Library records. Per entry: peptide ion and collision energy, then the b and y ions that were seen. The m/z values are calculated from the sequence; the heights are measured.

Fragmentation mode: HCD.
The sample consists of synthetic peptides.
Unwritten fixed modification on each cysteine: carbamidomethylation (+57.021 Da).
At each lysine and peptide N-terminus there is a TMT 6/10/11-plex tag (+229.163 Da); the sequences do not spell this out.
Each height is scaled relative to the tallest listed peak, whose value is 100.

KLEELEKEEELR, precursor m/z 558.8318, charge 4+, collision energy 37
175.119 = 36 "y1"
288.203 = 74 "y2"
294.218 = 14 "b1²⁺"
350.760 = 6 "b2²⁺"
415.281 = 17 "b3²⁺"
417.246 = 8 "y3"
479.802 = 19 "b4²⁺"
516.798 = 9 "y6²⁺"
519.999 = 11 "b7³⁺"
536.344 = 9 "b5²⁺"
546.288 = 8 "y4"
563.013 = 22 "b8³⁺"
581.319 = 5 "y7²⁺"
587.428 = 1 "b1"
600.866 = 10 "b6²⁺"
606.027 = 41 "b9³⁺"
637.861 = 11 "y8²⁺"
649.041 = 100 "b10³⁺"
675.331 = 3 "y5"
686.736 = 28 "b11³⁺"
702.383 = 13 "y9²⁺"
766.904 = 6 "y10²⁺"
823.446 = 9 "y11²⁺"
908.537 = 1 "b9²⁺"
973.058 = 2 "b10²⁺"

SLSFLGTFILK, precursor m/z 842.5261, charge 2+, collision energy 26
317.202 = 20 "b1"
376.276 = 96 "y1"
430.286 = 45 "b2"
489.360 = 58 "y2"
517.318 = 26 "b3"
602.444 = 28 "y3"
664.387 = 44 "b4"
749.512 = 30 "y4"
777.471 = 85 "b5"
834.492 = 24 "b6"
850.560 = 22 "y5"
907.581 = 100 "y6"
935.540 = 34 "b7"
1020.665 = 39 "y7"
1082.608 = 29 "b8"
1167.734 = 22 "y8"
1195.692 = 40 "b9"
1254.766 = 38 "y9"
1308.776 = 46 "b10"
1367.850 = 22 "y10"

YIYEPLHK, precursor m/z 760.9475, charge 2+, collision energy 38
362.239 = 3 "y4²⁺"
376.276 = 73 "y1"
393.234 = 100 "b1"
506.318 = 59 "b2"
513.335 = 59 "y2"
564.834 = 2 "y7²⁺"
626.419 = 9 "y3"
669.381 = 37 "b3"
723.471 = 87 "y4"
798.424 = 58 "b4"
852.514 = 9 "y5"
895.476 = 12 "b5"
1008.560 = 14 "b6"
1015.577 = 15 "y6"
1128.661 = 9 "y7"
1145.619 = 5 "b7"

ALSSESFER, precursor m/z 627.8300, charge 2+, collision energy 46
175.119 = 100 "y1"
301.207 = 58 "b1"
304.162 = 7 "y2"
414.291 = 30 "b2"
451.230 = 5 "y3"
501.323 = 27 "b3"
538.262 = 19 "y4"
588.355 = 24 "b4"
667.305 = 3 "y5"
717.398 = 32 "b5"
754.337 = 3 "y6"
804.430 = 16 "b6"
841.369 = 5 "y7"
954.453 = 4 "y8"